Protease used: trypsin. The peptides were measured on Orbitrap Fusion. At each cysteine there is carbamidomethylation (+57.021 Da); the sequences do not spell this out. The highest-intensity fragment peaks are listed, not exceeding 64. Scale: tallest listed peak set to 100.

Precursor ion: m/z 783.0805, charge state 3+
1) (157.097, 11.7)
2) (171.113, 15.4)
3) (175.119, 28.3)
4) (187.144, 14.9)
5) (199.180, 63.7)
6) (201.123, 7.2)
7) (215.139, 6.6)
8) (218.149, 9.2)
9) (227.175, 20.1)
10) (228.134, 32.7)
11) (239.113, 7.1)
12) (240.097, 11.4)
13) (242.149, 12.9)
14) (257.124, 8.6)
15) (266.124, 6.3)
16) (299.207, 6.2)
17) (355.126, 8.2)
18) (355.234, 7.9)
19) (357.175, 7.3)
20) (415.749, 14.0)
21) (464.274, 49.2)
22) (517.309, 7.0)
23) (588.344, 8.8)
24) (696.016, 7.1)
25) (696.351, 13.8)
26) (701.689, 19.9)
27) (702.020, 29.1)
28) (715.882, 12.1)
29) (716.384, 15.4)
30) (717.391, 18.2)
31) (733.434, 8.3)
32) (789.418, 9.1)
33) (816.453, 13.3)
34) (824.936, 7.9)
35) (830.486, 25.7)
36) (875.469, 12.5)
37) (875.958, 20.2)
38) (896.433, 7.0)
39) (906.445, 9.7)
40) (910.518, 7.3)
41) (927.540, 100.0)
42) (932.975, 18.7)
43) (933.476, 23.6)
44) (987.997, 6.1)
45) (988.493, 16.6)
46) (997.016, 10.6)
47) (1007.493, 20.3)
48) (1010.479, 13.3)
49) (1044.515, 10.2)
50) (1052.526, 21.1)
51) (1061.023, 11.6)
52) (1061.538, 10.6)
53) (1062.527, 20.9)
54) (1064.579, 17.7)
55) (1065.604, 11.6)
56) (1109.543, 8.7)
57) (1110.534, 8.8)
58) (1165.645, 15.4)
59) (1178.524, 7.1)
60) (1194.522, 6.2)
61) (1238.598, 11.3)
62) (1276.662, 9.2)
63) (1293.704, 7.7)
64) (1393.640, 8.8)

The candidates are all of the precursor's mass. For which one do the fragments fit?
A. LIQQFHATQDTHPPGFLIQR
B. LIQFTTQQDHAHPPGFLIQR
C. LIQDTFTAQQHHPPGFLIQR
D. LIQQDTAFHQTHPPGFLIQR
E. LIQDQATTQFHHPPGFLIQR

D

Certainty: near certain
Matched peaks: 175.12: y1, 199.18: a2, 227.18: b2, 239.11: int TH, 242.15: int IQ, 257.12: int QQ, 266.12: int HQ, 355.23: b3, 415.75: y7 2+, 464.27: y8 2+, 715.88: y12 2+, 716.38: y12 2+ iso1, 733.43: y6, 789.42: y13 2+, 824.94: y14 2+, 830.49: y7, 875.47: y15 2+, 910.52: y8-NH3, 927.54: y8, 932.98: y16 2+, 933.48: y16 2+ iso1, 988.00: y17-H2O 2+, 988.49: y17-NH3 2+, 1052.53: y18-NH3 2+, 1061.02: y18 2+, 1165.65: y10, 1293.70: y11
Likely co-fragmented peptide: AVSDQDMVEASAALR, 2+, precursor 781.88. Ions: 171.11: b2, 517.31: y5, 588.34: y6, 717.39: y7, 816.45: y8, 1062.53: y10